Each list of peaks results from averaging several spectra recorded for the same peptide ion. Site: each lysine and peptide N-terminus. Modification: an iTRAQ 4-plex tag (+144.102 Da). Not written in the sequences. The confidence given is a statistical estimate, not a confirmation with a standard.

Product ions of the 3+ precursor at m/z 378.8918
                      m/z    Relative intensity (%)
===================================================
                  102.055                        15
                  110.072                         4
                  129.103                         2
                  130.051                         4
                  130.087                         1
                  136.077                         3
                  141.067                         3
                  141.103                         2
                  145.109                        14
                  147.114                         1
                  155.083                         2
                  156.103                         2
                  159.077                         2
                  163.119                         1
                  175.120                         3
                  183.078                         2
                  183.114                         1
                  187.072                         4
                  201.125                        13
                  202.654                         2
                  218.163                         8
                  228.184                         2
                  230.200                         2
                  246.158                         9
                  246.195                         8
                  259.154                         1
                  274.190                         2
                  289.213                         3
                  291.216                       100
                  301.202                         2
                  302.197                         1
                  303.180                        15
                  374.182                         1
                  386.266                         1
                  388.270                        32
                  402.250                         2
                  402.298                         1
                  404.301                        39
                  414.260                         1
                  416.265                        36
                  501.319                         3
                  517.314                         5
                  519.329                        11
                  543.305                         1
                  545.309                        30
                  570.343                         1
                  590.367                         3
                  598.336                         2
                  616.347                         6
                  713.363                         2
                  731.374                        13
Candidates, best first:
  TGLEADIK | 99%
Theoretical neutral mass: 1133.6536 Da
Share of listed intensity explained: 83%
Bond coverage: 7 of 7
Protein's organism: Plasmodium falciparum
Residues the ladder does not order: none
Assigned peaks: 102.055 = imm. E; 145.109 = tag ion; 159.077 = internal AD-CO; 187.072 = internal AD; 202.654 = y2^2+; 218.163 = a1; 246.158 = b1; 274.190 = y1-NH3; 291.216 = y1; 303.180 = b2; 388.270 = a3; 404.301 = y2; 416.265 = b3; 501.319 = y3-H2O; 517.314 = a4; 519.329 = y3; 545.309 = b4; 590.367 = y4; 598.336 = b5-H2O; 616.347 = b5; 713.363 = b6-H2O; 731.374 = b6

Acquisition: Sampled organism(s): Plasmodium falciparum. Fragmentation was carried out by HCD.